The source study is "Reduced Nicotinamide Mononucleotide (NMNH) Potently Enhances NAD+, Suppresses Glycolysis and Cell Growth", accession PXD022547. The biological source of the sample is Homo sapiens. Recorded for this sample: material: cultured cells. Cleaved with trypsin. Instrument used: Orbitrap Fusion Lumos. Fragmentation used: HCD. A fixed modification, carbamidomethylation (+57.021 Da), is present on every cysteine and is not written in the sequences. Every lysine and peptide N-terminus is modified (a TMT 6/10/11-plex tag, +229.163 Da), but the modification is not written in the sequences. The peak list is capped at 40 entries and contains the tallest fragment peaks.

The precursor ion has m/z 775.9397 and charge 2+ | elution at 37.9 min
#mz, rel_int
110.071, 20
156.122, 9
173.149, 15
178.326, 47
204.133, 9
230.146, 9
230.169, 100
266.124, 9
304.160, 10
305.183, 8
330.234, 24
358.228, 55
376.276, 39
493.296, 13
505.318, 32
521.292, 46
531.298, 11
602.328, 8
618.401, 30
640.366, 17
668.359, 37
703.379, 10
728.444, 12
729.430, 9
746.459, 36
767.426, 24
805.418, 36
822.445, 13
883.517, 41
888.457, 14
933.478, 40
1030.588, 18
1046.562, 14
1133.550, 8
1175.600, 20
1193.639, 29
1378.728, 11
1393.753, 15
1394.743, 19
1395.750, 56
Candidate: QYFHQLEK
Est. probability: 99%
Elemental formula: C67[13C]8H113N15[15N]2O18
Calculated mass: 1549.8659 Da
Precursor error: -0.7 ppm
Share of listed intensity explained: 69%
Protein match: Leucine-rich PPR motif-containing protein, mitochondrial (LRPPRC, P42704)
Location: 606-613
Measured neutral mass: 1549.865 Da
Explained peaks:
230.169  cleaved tag
358.228  b(1)
521.292  b(2)
883.517  y(5)
933.478  b(5)
376.276  y(1)
668.359  b(3)
805.418  b(4)
746.459  y(4)
505.318  y(2)
618.401  y(3)
330.234  a(1)
767.426  precursor-NH3 2+
110.071  H immonium
1175.600  b(7)
1030.588  y(6)
640.366  a(3)
1046.562  b(6)
493.296  a(2)
728.444  y(4)-H2O
266.124  internal HQ
729.430  y(4)-NH3